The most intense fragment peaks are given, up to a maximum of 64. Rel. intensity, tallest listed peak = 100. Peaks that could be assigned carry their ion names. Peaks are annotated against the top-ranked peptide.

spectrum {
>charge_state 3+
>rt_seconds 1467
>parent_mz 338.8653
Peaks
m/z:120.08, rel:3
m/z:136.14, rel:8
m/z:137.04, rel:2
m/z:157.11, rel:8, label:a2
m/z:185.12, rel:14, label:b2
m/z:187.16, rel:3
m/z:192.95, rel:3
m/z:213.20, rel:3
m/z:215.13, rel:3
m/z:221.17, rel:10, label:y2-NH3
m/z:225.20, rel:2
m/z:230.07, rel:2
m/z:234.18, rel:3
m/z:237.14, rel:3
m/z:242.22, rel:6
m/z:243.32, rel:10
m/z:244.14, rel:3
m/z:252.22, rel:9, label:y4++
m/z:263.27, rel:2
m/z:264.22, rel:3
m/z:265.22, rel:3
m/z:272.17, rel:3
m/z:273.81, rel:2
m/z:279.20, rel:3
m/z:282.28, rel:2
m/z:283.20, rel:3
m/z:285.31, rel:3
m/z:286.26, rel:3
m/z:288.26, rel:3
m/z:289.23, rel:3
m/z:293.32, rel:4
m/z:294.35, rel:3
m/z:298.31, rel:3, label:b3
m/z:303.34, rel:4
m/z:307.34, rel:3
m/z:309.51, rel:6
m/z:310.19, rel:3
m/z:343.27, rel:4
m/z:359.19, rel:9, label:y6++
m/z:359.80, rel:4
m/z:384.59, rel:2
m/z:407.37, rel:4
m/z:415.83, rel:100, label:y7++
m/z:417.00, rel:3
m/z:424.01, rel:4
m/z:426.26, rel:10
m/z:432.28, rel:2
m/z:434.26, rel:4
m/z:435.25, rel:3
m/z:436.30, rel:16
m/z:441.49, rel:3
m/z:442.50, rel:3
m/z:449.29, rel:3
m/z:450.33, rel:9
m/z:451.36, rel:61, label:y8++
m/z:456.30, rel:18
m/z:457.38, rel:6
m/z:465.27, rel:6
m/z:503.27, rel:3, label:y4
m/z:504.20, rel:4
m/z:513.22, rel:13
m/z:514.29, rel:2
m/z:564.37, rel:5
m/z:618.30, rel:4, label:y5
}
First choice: IALVDQHGR(+6.02) [firm, 99%]
Modified residues: a heavy SILAC label on R9
Mass error: +2.7 ppm
Protein: Malonate--CoA ligase ACSF3, mitochondrial (ACSF3, Q4G176)
Organism: Homo sapiens
Neutral mass: 1013.574 Da

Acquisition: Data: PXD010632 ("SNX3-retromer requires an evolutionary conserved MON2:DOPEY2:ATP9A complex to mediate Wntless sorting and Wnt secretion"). The sample was prepared from Homo sapiens. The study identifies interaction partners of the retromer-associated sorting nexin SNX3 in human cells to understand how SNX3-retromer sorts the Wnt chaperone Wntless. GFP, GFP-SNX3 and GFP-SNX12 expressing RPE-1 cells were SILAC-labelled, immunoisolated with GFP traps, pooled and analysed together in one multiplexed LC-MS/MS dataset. Sample details: strain: RPE-1; material: cell lysate; extract: GFP nanotrap immunoprecipitation; silac channels: GFP (light), GFP-SNX3 (medium), GFP-SNX12 (heavy). Proteins were digested with trypsin. Measured on LTQ Orbitrap Velos (CID). Fragment m/z values are accurate only to about 0.5.